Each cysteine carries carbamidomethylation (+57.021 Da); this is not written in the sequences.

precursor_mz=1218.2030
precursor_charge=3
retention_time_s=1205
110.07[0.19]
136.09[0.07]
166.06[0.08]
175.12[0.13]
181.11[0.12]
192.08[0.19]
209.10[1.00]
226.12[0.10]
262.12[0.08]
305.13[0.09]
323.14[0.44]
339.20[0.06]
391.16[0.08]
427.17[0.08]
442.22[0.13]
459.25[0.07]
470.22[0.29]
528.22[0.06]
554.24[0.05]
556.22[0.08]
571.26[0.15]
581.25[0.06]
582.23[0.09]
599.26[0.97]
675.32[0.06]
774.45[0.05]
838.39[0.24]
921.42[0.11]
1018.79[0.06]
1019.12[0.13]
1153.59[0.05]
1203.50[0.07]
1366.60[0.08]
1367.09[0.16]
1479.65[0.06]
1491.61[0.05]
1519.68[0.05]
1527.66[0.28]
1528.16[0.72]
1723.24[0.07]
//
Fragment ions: 110.07 (imm. H), 175.12 (y1), 181.11 (a2), 209.10 (b2), 226.12 (int. PQ), 262.12 (int. NF), 305.13 (b3-18), 323.14 (b3), 339.20 (int. PQL), 391.16 (int. NFE), 442.22 (y3-17), 459.25 (y3), 470.22 (b4), 528.22 (int. HNFE), 571.26 (y4-17), 581.25 (b5-18), 582.23 (b5-17), 599.26 (b5), 675.32 (y5), 838.39 (y6), 921.42 (b8), 1203.50 (y9), 1366.60 (y22^2), 1367.09 (y22^2+i), 1491.61 (y11), 1527.66 (y25^2), 1528.16 (y25^2+i)
Rank 1: AHNFEPPQPQLITYDESGHCQSYDYSEFHR (good)
Molecular formula: C161H222N44O53S
Intensity explained: 85%
Backbone bonds with an ion: 11 of 29
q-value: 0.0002
Protein match: PhIL1 interacting protein PIP2 (PF3D7_1431100, Q8ILF4)
Protein's organism: Plasmodium falciparum
Measured neutral mass: 3651.587 Da

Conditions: The sample comes from Plasmodium falciparum 3D7. The study characterizes histone post-translational modifications in Plasmodium falciparum gametocytes across development. Histones were extracted from early (day 4, stage II), middle (day 8, stage III-IV) and late (day 12, stage V) gametocytes and analysed by mass spectrometry. The sample: strain: 3D7; material: gametocytes; extract: acid-extracted histones, in-gel digest. Digested with trypsin. Instrument: Q Exactive Plus.